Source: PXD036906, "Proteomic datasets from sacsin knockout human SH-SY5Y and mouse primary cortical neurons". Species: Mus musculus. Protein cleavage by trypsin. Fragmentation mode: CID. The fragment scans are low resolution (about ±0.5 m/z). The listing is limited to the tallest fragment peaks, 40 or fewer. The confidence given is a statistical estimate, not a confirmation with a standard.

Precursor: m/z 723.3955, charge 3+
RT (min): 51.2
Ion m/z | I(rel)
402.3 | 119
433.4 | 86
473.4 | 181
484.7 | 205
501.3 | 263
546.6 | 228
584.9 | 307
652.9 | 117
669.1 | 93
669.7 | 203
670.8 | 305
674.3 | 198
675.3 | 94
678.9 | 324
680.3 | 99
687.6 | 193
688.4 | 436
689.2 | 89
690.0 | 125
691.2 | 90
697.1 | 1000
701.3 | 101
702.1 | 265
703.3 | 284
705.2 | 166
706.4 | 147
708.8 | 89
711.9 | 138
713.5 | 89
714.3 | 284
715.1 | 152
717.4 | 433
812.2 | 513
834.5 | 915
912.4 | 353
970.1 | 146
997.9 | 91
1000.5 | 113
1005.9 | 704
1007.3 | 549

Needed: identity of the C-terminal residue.
Lysine, K.

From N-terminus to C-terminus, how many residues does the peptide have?
Length: 16 residues.

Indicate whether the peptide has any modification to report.
Yes (a TMT 6/10/11-plex tag on the N-terminus and a TMT 6/10/11-plex tag on K16).

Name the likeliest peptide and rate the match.
(+229.16)-DGVPVSSEAERHELGK(+229.16), probability 99%

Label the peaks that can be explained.
402.3 = b2; 433.4 = y2 or y9^3; 484.7 = y6^2; 584.9 = y8^2; 678.9 = b11^2; 697.1 = b5; 717.4 = p-18^3; 812.2 = y5 or b13^2; 834.5 = y13^2; 912.4 = y15^2; 1000.5 = b8

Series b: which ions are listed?
b2, b5, b8 and b11.